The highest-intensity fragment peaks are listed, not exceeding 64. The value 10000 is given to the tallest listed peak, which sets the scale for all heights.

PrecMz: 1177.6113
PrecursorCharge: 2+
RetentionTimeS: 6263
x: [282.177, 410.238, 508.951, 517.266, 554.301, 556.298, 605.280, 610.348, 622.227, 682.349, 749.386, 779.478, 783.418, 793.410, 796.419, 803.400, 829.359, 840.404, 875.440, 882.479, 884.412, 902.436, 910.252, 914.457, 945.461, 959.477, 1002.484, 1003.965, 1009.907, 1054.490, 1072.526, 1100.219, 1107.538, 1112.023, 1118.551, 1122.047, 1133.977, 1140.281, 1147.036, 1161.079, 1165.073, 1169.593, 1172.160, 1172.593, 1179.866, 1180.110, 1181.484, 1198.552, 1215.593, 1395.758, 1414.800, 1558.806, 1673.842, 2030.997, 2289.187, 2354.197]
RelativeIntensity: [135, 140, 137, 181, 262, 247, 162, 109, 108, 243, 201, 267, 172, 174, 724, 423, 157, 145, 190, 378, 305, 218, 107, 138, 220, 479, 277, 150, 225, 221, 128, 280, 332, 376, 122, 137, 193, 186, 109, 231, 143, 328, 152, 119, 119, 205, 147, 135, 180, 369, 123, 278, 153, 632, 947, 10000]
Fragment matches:
parent+ 2354.197
b8+ 796.419
y18+ 2030.997
b9+ 959.477
y7+ 882.479
y13+ 1558.806
y4+ 554.301
y5+ 682.349
y14+ 1673.842
y19++ 1072.526
b6+ 610.348
Best hit: LPLAQSADYGTNLQTVQLFM[+15.9949]K
Match confidence: 90%
Modifications: oxidation on M20; Formula: C105H168N26O33S; Calculated mass: 2353.1988 Da; Mass error: +3.9 ppm; Explained intensity: 58%; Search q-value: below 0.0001; Organism: Homo sapiens

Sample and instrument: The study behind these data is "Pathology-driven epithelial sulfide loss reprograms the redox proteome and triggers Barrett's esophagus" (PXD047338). Origin (species): Homo sapiens. Conditions of this sample: material: esophageal biopsy. The proteins were cleaved with trypsin. The instrument was timsTOF Pro 2.